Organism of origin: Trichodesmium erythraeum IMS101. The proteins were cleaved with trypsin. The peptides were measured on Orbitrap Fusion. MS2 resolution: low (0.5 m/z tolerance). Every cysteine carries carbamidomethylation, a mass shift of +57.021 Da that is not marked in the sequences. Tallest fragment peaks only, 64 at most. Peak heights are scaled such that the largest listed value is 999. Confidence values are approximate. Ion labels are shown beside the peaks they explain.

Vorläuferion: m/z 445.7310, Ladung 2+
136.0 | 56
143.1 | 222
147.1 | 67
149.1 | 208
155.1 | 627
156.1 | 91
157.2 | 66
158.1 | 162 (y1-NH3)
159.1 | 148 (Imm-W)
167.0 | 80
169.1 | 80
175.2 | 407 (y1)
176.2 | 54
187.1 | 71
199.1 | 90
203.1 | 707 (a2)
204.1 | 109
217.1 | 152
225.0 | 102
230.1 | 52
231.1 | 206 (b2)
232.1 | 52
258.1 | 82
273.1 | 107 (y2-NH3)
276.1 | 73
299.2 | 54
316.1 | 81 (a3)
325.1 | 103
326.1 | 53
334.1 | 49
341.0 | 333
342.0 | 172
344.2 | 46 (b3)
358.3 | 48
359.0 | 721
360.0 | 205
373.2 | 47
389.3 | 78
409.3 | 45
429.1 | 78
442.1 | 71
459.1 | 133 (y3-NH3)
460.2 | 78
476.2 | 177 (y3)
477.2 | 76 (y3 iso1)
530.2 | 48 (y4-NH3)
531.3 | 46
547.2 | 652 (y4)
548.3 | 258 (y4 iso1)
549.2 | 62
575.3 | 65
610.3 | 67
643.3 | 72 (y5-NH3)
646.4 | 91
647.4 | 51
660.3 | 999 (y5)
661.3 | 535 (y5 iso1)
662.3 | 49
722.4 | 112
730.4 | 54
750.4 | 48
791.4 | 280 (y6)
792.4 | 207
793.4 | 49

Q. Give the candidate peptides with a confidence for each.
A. VMLAWDR
Confidence in the match: secure, 99%
Not ruled out: none in contention